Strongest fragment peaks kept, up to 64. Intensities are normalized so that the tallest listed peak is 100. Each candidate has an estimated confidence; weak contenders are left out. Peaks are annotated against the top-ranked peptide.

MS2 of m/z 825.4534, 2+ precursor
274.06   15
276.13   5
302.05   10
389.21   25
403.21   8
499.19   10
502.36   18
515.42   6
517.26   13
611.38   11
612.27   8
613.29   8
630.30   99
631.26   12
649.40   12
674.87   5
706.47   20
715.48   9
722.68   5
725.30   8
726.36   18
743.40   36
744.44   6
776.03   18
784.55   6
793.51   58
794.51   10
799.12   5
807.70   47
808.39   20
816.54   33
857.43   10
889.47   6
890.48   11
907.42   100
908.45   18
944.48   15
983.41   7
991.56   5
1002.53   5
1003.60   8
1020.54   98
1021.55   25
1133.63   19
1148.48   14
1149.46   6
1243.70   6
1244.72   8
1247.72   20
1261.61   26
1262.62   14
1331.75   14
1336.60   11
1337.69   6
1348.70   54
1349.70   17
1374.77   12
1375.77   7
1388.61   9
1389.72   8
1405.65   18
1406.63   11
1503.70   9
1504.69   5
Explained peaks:
| m/z | ion |
|---|---|
| 276.13 | y2 |
| 389.21 | y3 |
| 502.36 | y4 |
| 649.40 | y5 |
| 706.47 | y6 |
| 793.51 | y7 |
| 907.42 | y8 |
| 1020.54 | y9 |
| 1133.63 | y10 |
| 1247.72 | y11 |
| 1348.70 | y12 |
| 674.87 | y12^2 |
| 302.05 | b2 |
| 403.21 | b3 |
| 517.26 | b4 |
| 630.30 | b5 |
| 743.40 | b6 |
| 857.43 | b7 |
| 944.48 | b8 |
| 1148.48 | b10 |
| 1261.61 | b11 |
| 1374.77 | b12 |
| 1503.70 | b13 |
| 889.47 | y8-H2O |
| 890.48 | y8-NH3 |
| 1002.53 | y9-H2O |
| 1003.60 | y9-NH3 |
| 1331.75 | y12-NH3 |
| 499.19 | b4-H2O |
| 613.29 | b5-NH3 |
| 725.30 | b6-H2O |
| 726.36 | b6-NH3 |
| 983.41 | b9-H2O |
| 1243.70 | b11-H2O |
| 1244.72 | b11-NH3 |
| 274.06 | a2 |
| 715.48 | a6 |
| 816.54 | prec-H2O^2 |
| 631.26 | b5 iso1 |
| 744.44 | b6 iso1 |
| 794.51 | y7 iso1 |
| 908.45 | y8 iso1 |
| 1021.55 | y9 iso1 |
| 1149.46 | b10 iso1 |
| 1262.62 | b11 iso1 |
| 1349.70 | y12 iso1 |
| 1375.77 | b12 iso1 |
| 1504.69 | b13 iso1 |
Candidate peptides:
#1 [Carbamidomethyl]-MLTNLINSGFILEK [55%]
#2 M[Carbamidomethyl]LTNLINSGFILEK [5%]
Neutral mass: 1648.892 Da

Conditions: The material is from Mycobacterium tuberculosis variant bovis BCG. Recorded for this sample: strain: BCG; material: membrane vesicles; extract: SDS-PAGE in-gel tryptic digest. Digest: trypsin. The experiment used LTQ Orbitrap Velos Pro as its mass spectrometer. The fragment scans are low resolution (about ±0.5 m/z).